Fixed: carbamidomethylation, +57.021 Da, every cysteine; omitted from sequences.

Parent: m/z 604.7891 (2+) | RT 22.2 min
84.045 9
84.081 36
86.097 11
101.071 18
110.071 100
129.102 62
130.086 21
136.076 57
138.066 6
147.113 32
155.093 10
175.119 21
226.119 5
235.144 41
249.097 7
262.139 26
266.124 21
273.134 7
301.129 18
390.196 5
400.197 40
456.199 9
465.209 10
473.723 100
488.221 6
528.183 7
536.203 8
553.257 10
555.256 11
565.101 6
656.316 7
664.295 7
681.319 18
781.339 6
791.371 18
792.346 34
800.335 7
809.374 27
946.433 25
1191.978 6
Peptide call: VYHQQYQDK, probability 99%
Modifications: none | Monoisotopic mass: 1207.5622 Da | Error: +1.2 ppm | Precursor neutral mass: 1207.564 Da | Order taken from the database: none
Explained peaks:
473.723: y7++
110.071: immonium H
129.102: y1-H2O+
136.076: immonium Y
235.144: a2+
400.197: b3+
84.081: immonium K-NH3
792.346: y6-NH3+
147.113: y1+
809.374: y6+
262.139: y2+
946.433: y7+
130.086: y1-NH3+
266.124: internal HQ
681.319: y5+
101.071: immonium Q
791.371: y6-H2O+
301.129: internal YH
555.256: y8++
465.209: b7-H2O++
553.257: y4+
84.045: immonium Q-NH3
656.316: b5+
664.295: y5-NH3+
273.134: internal YH-CO
390.196: y3+

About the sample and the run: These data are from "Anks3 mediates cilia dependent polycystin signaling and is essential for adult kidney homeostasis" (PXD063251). The specimen is from Mus musculus. The sample: strain: Pkd1 flox/flox; Pax8rtTA; TetOCre; material: primary kidney cell culture; extract: anti-Anks3 immunoprecipitate, 75 kDa gel band. Protease used: trypsin. Note that the instrument was Q Exactive Plus.